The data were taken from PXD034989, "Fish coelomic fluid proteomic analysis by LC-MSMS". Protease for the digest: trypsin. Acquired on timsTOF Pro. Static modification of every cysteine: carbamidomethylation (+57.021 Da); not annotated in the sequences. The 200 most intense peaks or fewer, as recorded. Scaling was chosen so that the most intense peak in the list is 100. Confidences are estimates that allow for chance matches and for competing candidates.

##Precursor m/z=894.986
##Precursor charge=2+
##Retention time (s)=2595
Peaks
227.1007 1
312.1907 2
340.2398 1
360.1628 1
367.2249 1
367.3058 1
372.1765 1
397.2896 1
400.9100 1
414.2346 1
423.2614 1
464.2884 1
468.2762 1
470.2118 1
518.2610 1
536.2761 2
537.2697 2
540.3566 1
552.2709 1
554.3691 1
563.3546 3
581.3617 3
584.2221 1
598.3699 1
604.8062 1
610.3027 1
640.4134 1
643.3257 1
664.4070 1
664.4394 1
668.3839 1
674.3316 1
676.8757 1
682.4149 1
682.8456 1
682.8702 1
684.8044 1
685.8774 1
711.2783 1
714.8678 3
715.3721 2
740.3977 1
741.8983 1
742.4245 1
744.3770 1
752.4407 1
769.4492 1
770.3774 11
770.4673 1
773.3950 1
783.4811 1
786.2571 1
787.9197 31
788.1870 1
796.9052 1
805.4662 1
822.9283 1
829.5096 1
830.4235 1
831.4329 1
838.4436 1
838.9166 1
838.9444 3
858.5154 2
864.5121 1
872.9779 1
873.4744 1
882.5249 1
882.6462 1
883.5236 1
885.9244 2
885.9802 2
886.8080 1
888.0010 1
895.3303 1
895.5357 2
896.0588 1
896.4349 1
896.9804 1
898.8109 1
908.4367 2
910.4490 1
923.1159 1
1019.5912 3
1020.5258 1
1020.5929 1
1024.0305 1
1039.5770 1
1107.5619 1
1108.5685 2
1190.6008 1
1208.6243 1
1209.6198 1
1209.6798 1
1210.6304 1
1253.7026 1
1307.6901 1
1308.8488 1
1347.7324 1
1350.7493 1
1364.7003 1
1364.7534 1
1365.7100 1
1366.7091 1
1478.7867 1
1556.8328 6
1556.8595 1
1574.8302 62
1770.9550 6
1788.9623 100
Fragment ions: y4+ (536.2761) | y6+ (770.3774) | y8+ (1020.5258) | y9+ (1107.5619) | y10+ (1208.6243) | y10++ (604.8062) | y11+ (1307.6901) | y12+ (1364.7003) | y12++ (682.8456) | y14+ (1574.8302) | y14++ (787.9197) | y15++ (838.4436) | b3+ (312.1907) | b6+ (581.3617) | b7+ (682.4149) | b8+ (769.4492) | b9+ (882.5249) | b10+ (1019.5912) | b12+ (1253.7026) | b13+ (1350.7493) | b14++ (740.3977) | y4-H2O+ (518.2610) | y10-H2O+ (1190.6008) | y12-NH3++ (674.3316) | y14-H2O+ (1556.8328) | b5-H2O+ (464.2884) | b6-H2O+ (563.3546) | b7-H2O+ (664.4070) | b9-H2O+ (864.5121) | parent-H2O++ (885.9802) | parent+ (1788.9623) | int(PE) (227.1007) | int(HPH) (372.1765) | b10+ isotope (1020.5929) | y9+ isotope (1108.5685) | y10+ isotope (1209.6198) | y12+ isotope (1365.7100)
Best hit: LTPLGVTSLHPHPEYK (0.99)
Modifications: none
Explained intensity: 78%
Bond coverage: 13 of 15
Neutral mass: 1787.957 Da
Order taken from the database: P11-H12, Y15-K16